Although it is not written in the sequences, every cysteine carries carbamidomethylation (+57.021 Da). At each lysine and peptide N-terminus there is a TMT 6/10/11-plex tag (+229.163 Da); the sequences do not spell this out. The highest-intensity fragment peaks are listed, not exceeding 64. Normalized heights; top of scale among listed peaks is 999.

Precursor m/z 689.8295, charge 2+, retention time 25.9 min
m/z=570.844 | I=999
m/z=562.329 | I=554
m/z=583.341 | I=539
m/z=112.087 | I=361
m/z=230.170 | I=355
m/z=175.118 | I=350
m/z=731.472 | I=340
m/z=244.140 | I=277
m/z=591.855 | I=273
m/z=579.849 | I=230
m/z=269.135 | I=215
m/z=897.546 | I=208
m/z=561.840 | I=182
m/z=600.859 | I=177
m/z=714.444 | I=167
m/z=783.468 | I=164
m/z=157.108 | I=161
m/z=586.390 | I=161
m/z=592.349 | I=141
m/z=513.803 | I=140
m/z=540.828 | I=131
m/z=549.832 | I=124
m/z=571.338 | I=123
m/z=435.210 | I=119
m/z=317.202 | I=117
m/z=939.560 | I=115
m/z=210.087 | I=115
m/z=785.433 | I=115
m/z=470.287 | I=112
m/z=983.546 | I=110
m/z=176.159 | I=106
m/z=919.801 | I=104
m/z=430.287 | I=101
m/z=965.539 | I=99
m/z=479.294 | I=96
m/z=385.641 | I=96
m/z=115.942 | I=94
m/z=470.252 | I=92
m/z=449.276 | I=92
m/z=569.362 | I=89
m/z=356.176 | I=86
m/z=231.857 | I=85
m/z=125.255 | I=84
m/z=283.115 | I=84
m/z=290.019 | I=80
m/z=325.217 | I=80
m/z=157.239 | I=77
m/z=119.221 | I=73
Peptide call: SLRQS[Phospho]RS[Phospho]R
Estimated confidence: near certain
Chemical formula: C46[13C]4H94N19[15N]O21P2
Theoretical neutral mass: 1377.6482 Da
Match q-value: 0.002
Organism: Homo sapiens
Order not shown by the fragments: S5-S7
Annotated peaks: 112.087 -> imm R-NH3; 157.108 -> y1-H2O; 175.118 -> y1; 230.170 -> whole tag; 244.140 -> y2-H3PO4; 317.202 -> b1; 430.287 -> b2; 470.287 -> b6-H3PO4^2+; 569.362 -> b3-NH3; 586.390 -> b3; 714.444 -> b4; 783.468 -> b5-H3PO4; 939.560 -> b6-H3PO4

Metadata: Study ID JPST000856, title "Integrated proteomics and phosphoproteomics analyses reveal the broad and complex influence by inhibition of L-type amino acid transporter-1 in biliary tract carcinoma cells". Species: Homo sapiens. Digestion was done with trypsin. Acquisition was done on Q Exactive.